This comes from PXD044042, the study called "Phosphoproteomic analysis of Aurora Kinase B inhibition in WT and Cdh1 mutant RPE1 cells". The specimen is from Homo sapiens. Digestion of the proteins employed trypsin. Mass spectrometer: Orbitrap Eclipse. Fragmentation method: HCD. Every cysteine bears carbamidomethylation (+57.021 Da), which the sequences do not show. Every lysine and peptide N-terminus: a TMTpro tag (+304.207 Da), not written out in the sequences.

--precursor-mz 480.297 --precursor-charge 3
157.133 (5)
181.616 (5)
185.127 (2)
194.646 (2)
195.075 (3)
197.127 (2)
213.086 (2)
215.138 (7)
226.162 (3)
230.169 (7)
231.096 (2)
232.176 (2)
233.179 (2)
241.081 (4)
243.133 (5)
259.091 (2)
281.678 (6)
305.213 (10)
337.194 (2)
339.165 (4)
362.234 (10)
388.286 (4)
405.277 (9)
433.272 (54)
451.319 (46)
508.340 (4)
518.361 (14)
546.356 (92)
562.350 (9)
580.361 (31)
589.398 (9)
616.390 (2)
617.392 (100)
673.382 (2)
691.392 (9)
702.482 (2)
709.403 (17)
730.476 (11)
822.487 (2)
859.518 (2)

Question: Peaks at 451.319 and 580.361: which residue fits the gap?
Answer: The residue mass of glutamate (E) is 129.043, which matches the gap of 129.042.

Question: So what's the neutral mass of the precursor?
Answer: Multiplying (m/z − 1.00728) by 3 gives a neutral mass of 1437.869 Da.

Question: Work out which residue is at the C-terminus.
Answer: Lysine, written K.

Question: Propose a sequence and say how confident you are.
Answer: GALALEEK (99%)

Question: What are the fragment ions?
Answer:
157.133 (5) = int AL-CO
181.616 (5) = unknown
185.127 (2) = int AL
194.646 (2) = unknown
195.075 (3) = unknown
197.127 (2) = unknown
213.086 (2) = unknown
215.138 (7) = int LE-CO
226.162 (3) = y_1²⁺
230.169 (7) = unknown
231.096 (2) = int EE-CO
232.176 (2) = unknown
233.179 (2) = unknown
241.081 (4) = int EE-H2O
243.133 (5) = int LE
259.091 (2) = int EE
281.678 (6) = y_2-H2O²⁺
305.213 (10) = tag ion
337.194 (2) = unknown
339.165 (4) = unknown
362.234 (10) = b_1
388.286 (4) = unknown
405.277 (9) = a_2
433.272 (54) = b_2
451.319 (46) = y_1
508.340 (4) = unknown
518.361 (14) = a_3
546.356 (92) = b_3
562.350 (9) = y_2-H2O
580.361 (31) = y_2
589.398 (9) = a_4
616.390 (2) = unknown
617.392 (100) = b_4
673.382 (2) = unknown
691.392 (9) = y_3-H2O
702.482 (2) = a_5
709.403 (17) = y_3
730.476 (11) = b_5
822.487 (2) = y_4
859.518 (2) = b_6

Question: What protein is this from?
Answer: Myosin-9 (MYH9, P35579), residues 1717 to 1724.

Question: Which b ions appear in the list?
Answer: b1, b2, b3, b4, b5 and b6.